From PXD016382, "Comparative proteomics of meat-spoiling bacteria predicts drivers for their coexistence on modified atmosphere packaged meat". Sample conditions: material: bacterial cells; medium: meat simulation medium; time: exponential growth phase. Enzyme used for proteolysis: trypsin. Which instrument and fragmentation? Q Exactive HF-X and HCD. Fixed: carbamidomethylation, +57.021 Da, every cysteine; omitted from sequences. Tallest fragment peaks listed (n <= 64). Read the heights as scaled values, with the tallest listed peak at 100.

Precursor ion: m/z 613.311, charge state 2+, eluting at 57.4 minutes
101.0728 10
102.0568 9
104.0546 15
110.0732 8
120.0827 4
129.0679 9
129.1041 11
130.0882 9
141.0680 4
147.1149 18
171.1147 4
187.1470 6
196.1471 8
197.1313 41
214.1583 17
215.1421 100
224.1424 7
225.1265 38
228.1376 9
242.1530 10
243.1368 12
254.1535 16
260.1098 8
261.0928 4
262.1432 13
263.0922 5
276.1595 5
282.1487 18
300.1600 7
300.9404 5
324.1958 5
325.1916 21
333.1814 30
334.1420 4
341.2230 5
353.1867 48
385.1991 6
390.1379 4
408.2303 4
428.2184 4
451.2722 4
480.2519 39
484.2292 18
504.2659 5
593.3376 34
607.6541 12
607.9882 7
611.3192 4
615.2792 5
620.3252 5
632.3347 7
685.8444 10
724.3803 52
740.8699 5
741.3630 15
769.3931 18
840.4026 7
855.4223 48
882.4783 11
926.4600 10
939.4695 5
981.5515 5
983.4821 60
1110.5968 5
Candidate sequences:
1. ELGAMMLFGEK	0.99
Monoisotopic mass: 1224.5883 Da | Protein: Alanine--tRNA ligase (alaS, A0A1D2KAI1) | Location: 644-654 | Organism: Brochothrix thermosphacta
Ions assigned:
m/z 215.14: a2
m/z 983.48: y9
m/z 724.38: y6
m/z 353.19: b4-H2O
m/z 855.42: y7
m/z 480.25: y4
m/z 225.13: b2-H2O
m/z 593.34: y5
m/z 333.18: y3
m/z 147.11: y1
m/z 484.23: b5-H2O
m/z 282.15: b3-H2O
m/z 104.05: Imm-M
m/z 243.14: b2
m/z 129.10: y1-H2O
m/z 242.15: int. LGA
m/z 101.07: int. GA-CO
m/z 926.46: y8
m/z 102.06: a1
m/z 129.07: int. GA
m/z 130.09: y1-NH3
m/z 260.11: int. GAM
m/z 300.16: b3
m/z 263.09: int. MM
m/z 276.16: y2
m/z 428.22: y7^2
m/z 334.14: int. FGE
m/z 120.08: Imm-F
m/z 171.11: int. LG